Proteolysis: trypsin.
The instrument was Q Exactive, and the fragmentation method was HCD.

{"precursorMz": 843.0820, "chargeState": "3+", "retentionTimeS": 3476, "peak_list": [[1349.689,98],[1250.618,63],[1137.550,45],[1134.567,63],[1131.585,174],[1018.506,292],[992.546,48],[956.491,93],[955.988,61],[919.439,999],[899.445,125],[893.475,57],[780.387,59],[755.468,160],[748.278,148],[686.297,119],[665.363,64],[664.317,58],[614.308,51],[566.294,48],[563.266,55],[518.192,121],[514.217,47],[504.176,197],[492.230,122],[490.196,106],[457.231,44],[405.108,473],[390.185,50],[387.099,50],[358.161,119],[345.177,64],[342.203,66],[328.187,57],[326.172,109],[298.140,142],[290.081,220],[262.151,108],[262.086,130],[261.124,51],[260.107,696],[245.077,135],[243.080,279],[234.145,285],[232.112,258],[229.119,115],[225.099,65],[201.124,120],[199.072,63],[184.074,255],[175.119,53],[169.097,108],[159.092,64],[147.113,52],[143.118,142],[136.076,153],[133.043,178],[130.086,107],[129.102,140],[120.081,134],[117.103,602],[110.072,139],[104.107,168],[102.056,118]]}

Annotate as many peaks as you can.
102.056 -> imm(E), 110.072 -> imm(H), 129.102 -> y1-H2O, 130.086 -> y1-NH3, 133.043 -> imm(C(cam)), 147.113 -> y1, 201.124 -> int. DI-CO, 225.099 -> int. SH, 229.119 -> int. DI, 232.112 -> a2, 234.145 -> y2, 245.077 -> int. ED, 260.107 -> b2, 262.086 -> int. C[Carbamidomethyl]E-CO, 290.081 -> int. C[Carbamidomethyl]E, 328.187 -> int. LDV, 342.203 -> int. DIL, 345.177 -> y3-H2O, 358.161 -> int. EDI, 387.099 -> int. C[Carbamidomethyl]ED-H2O, 405.108 -> int. C[Carbamidomethyl]ED, 457.231 -> int. DILD, 492.230 -> y4, 504.176 -> b4, 518.192 -> int. C[Carbamidomethyl]EDI, 563.266 -> y5, 566.294 -> y11++, 664.317 -> y6, 899.445 -> y17++, 919.439 -> y9, 955.988 -> y18++, 956.491 -> y18++ M+1, 1018.506 -> y10, 1131.585 -> y11, 1134.567 -> y21++

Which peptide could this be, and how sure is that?
VC[Carbamidomethyl]EDILDVLDSHLVPSATAEESK [very strong]

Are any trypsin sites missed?
Zero.

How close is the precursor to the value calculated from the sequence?
The m/z calculates to 843.0793, so the error is +3.3 ppm.

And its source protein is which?
14-3-3 protein epsilon (BOX15_Mlig008321g1, A0A267DVM8), residues 98 to 120 (not unique: other genes encoding it, 4).